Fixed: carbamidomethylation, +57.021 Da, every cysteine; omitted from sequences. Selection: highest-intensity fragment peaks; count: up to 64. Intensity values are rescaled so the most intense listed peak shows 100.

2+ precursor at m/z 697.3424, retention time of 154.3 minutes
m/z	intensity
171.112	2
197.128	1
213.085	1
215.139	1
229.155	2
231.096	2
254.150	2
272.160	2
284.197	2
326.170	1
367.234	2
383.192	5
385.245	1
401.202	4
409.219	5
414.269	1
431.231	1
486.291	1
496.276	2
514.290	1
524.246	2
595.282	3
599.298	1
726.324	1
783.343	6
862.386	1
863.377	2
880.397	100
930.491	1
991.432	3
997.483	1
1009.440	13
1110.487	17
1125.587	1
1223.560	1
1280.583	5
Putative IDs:
* IGLTEPGMADYAR, 99%
Mods: none | Error: -0.4 ppm | Order not shown by the fragments: Y11-R13
Peak annotations:
| m/z | ion |
|---|---|
| 409.22 | y3 |
| 524.25 | y4 |
| 595.28 | y5 |
| 726.32 | y6 |
| 783.34 | y7 |
| 880.40 | y8 |
| 1009.44 | y9 |
| 1110.49 | y10 |
| 1223.56 | y11 |
| 1280.58 | y12 |
| 171.11 | b2 |
| 284.20 | b3 |
| 385.25 | b4 |
| 514.29 | b5 |
| 862.39 | y8-H2O |
| 863.38 | y8-NH3 |
| 991.43 | y9-H2O |
| 367.23 | b4-H2O |
| 496.28 | b5-H2O |
| 486.29 | a5 |
| 197.13 | int(LT-H2O) |
| 213.09 | int(TE-H2O) |
| 215.14 | int(LT) |
| 231.10 | int(TE) |
| 254.15 | int(GLT-H2O) |
| 272.16 | int(GLT) |
| 401.20 | int(GLTE) |

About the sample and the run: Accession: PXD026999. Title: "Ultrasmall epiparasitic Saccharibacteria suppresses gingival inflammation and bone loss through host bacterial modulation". The material is from Schaalia odontolytica. Conditions of this sample: material: cell wall; medium: brain heart infusion (BHI) broth; time: 24 h growth; extract: mutanolysin-released cell wall proteins. Proteolytic enzyme: trypsin. Tandem mass spectra were obtained on Orbitrap Fusion.